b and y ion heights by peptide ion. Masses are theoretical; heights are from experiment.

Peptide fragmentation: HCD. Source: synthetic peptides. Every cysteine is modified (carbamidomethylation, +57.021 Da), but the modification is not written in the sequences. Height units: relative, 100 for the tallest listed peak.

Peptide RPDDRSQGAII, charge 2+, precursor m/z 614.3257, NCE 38
132.102:34(y1)  245.186:22(y2)  254.161:34(b2)
320.662:16(b5 2+)  369.188:74(b3)  428.207:12(b7 2+)
456.718:21(b8 2+)  484.215:61(b4)  492.236:57(b9 2+)
640.316:6(b5)  727.348:6(b6)  744.436:58(y7)
859.463:100(y8)  912.428:8(b8)  974.490:22(y9)
1071.543:78(y10)

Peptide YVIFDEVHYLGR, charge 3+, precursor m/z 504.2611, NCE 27
232.140:5(y2)  263.139:26(b2)  323.177:5(y5 2+)
345.224:5(y3)  372.711:3(y6 2+)  376.223:1(b3)
437.233:5(y7 2+)  494.746:18(y8 2+)  508.288:14(y4)
568.280:56(y9 2+)  624.822:100(y10 2+)  645.347:22(y5)
674.356:9(y11 2+)  744.415:6(y6)  873.458:4(y7)
988.485:13(y8)  1135.553:5(y9)

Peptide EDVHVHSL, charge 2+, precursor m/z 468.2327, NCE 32
110.071:92(H immonium)  132.102:35(y1)  219.134:79(y2)
245.077:57(b2)  296.664:57(y5 2+)  344.145:2(b3)
346.198:38(y6 2+)  356.193:100(y3)  359.169:23(b6 2+)
402.685:39(b7 2+)  403.711:13(y7 2+)  455.261:33(y4)
481.204:47(b4)  580.273:33(b5)  592.320:47(y5)
691.389:13(y6)  717.331:14(b6)  804.363:11(b7)
806.416:7(y7)

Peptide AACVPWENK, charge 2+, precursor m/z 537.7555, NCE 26
143.081:9(b2)  147.113:1(y1)  261.156:4(y2)
303.112:37(b3)  337.169:3(y5 2+)  390.198:4(y3)
402.181:6(b4)  466.718:13(y7 2+)  502.237:2(y8 2+)
576.278:3(y4)  673.330:100(y5)  772.399:19(y6)
932.429:18(y7)

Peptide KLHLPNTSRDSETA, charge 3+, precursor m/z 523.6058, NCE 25
191.103:32(y2)  242.186:1(b2)  295.195:1(b5 2+)
352.216:4(b6 2+)  379.245:5(b3)  402.740:6(b7 2+)
492.329:14(b4)  539.244:15(y10 2+)  581.820:3(b10 2+)
595.786:5(y11 2+)  625.336:4(b11 2+)  664.315:2(y12 2+)
678.305:2(y6)  689.857:100(b12 2+)  720.857:2(y13 2+)
740.381:62(b13 2+)  765.337:4(y7)  866.385:3(y8)
980.428:2(y9)

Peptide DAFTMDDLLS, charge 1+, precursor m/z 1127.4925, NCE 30
187.071:14(b2)  334.140:79(b3)  435.187:100(b4)
566.228:22(b5)  681.255:16(b6)  796.282:60(b7)
909.366:28(b8)

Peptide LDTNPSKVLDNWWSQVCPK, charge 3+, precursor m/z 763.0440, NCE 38
147.113:22(y1)  229.118:49(b2)  244.166:84(y2)
316.165:5(y5 2+)  330.166:10(b3)  404.196:84(y3)
444.209:9(b4)  503.265:28(y4)  628.294:5(b6)
631.323:17(y5)  718.355:100(y6)  756.389:7(b7)
855.457:17(b8)  904.435:47(y7)  922.462:3(y15 2+)
968.541:5(b9)  1083.568:6(b10)  1090.514:5(y8)
1197.611:9(b11)  1204.557:2(y9)  1319.584:3(y10)
1383.690:2(b12)  1432.668:5(y11)  1531.736:2(y12)

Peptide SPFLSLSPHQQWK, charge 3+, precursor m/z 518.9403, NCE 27
147.113:8(y1)  185.092:38(b2)  332.160:31(b3)
333.192:5(y2)  363.688:9(y5 2+)  412.214:30(y6 2+)
445.245:10(b4)  455.730:19(y7 2+)  461.251:4(y3)
483.756:1(b9 2+)  512.272:16(y8 2+)  532.277:3(b5)
547.785:3(b10 2+)  555.788:100(y9 2+)  589.309:9(y4)
611.814:3(b11 2+)  612.330:81(y10 2+)  645.361:3(b6)
685.864:75(y11 2+)  726.368:9(y5)  734.391:6(y12 2+)
823.421:38(y6)  910.453:23(y7)  1023.537:5(y8)
1110.569:11(y9)

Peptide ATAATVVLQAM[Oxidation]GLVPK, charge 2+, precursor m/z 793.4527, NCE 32
147.113:12(y1)  173.092:6(b2)  244.129:10(b3)
244.166:100(y2)  315.166:8(b4)  343.234:21(y3)
416.214:7(b5)  486.781:1(y9 2+)  513.340:6(y5)
515.282:10(b6)  614.351:5(b7)  660.375:7(y6)
727.435:3(b8)  731.412:13(y7)  855.493:2(b9)
859.471:15(y8)  926.531:4(b10)  972.555:25(y9)
1071.623:28(y10)  1130.587:1(b12)  1170.692:10(y11)
1243.672:1(b13)  1271.739:10(y12)  1342.776:2(y13)

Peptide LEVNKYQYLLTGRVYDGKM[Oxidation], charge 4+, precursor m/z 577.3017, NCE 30
166.053:54(y1)  243.134:95(b2)  294.148:4(y2)
342.202:10(b3)  351.170:29(y3)  438.235:5(b7 2+)
456.245:3(b4)  466.197:4(y4)  471.229:9(y8 2+)
519.766:3(b8 2+)  521.753:37(y9 2+)  576.308:1(b9 2+)
578.295:91(y10 2+)  584.340:2(b5)  617.654:25(y15 3+)
629.260:2(y5)  634.837:28(y11 2+)  655.668:42(y16 3+)
688.691:100(y17 3+)  716.369:26(y12 2+)  728.328:1(y6)
731.705:47(y18 3+)  747.404:4(b6)  780.398:18(y13 2+)
861.930:33(y14 2+)  875.462:10(b7)  925.977:10(y15 2+)
941.451:4(y8)  978.515:2(b16 2+)  982.999:4(y16 2+)
1038.526:8(b8)  1042.499:5(y9)  1151.609:1(b9)
1155.583:3(y10)  1431.730:1(y12)

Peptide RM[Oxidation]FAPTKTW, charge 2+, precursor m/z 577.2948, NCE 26
205.097:15(y1)  261.628:2(b4 2+)  306.145:76(y2)
424.726:10(b7 2+)  434.240:15(y3)  451.212:2(b3)
475.250:100(b8 2+)  522.249:22(b4)  535.287:2(y4)
619.302:2(b5)  632.340:9(y5)  720.350:41(b6)
848.445:66(b7)  949.492:4(b8)  997.481:1(y8)

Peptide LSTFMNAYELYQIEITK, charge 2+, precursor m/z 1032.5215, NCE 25
248.160:33(y2)  361.245:33(y3)  490.287:44(y4)
603.371:22(y5)  731.430:33(y6)  765.360:22(b7)
894.493:67(y7)  1007.577:44(y8)  1136.620:78(y9)
1299.683:100(y10)  1370.720:44(y11)  1484.763:56(y12)
1615.804:11(y13)